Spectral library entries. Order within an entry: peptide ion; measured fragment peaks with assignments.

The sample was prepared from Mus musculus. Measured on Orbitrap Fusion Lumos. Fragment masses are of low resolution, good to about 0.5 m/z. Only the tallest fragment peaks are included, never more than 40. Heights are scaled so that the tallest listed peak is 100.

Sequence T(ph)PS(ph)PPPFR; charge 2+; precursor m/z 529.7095
BEGIN PEAKS
129.1 -- 19
130.1 -- 18
136.1 -- 100
147.1 -- 16
152.0 -- 55
153.0 -- 17
159.0 -- 11
167.1 -- 11
173.2 -- 12
175.1 -- 38 (y1)
199.2 -- 14
201.0 -- 24
217.1 -- 20
250.2 -- 28
258.4 -- 17
272.2 -- 12
283.2 -- 22
288.2 -- 14
297.1 -- 15
307.3 -- 36 (y5^2)
312.1 -- 13
313.3 -- 14
330.2 -- 28
334.1 -- 23
348.1 -- 17 (b3-H3PO4)
373.2 -- 12
390.3 -- 11
402.3 -- 13 (y3-NH3)
410.1 -- 22
419.2 -- 16 (y3)
432.0 -- 35
439.4 -- 12 (y7^2)
480.3 -- 22
481.0 -- 18 (precursor-H3PO4^2)
511.4 -- 14
512.4 -- 16
516.3 -- 27 (y4)
613.4 -- 48 (y5)
614.4 -- 24 (y5 13C)
710.4 -- 17
END PEAKS
ID confidence: 0.99